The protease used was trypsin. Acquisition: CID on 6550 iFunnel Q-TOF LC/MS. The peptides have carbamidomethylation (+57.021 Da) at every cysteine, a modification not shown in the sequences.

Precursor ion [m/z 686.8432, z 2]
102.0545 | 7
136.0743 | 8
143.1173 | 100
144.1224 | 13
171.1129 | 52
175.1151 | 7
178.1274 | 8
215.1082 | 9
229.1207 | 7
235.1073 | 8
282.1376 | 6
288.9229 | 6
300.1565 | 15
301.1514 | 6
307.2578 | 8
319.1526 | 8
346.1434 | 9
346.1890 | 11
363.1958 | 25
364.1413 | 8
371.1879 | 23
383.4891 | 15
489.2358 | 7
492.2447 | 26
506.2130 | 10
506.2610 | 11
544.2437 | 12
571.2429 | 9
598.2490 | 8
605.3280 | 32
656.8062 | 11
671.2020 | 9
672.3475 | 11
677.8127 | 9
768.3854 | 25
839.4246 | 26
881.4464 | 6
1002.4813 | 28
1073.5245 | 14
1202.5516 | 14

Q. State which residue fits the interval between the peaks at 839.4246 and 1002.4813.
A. It works out to 163.0567, which fits tyrosine (Y) (residue mass 163.0633).

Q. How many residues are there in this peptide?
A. Its length is 12 residues.

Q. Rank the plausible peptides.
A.
1. AVEAYAYLETSR (99%)

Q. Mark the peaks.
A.
y3 +TSR: 363.20
y4 +E: 492.24
y5 +L: 605.33
y6 +Y: 768.39
y7 +A: 839.42
y8 +Y: 1002.48
y9 +A: 1073.52
y10 +E: 1202.55
b2 +AV: 171.11
b3 +E: 300.16
b4 +A: 371.19
b8: 881.45
a2: 143.12
int(AY): 235.11
Imm-E: 102.05
Imm-Y: 136.07
a2 13C: 144.12

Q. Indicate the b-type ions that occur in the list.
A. b2, b3, b4 and b8.

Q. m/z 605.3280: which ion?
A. m/z 605.3280 corresponds to y5, i.e. the last 5 residues (LETSR), charge 1+.

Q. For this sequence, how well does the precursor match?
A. That is an error of +3.5 ppm, since the calculated m/z is 686.8408.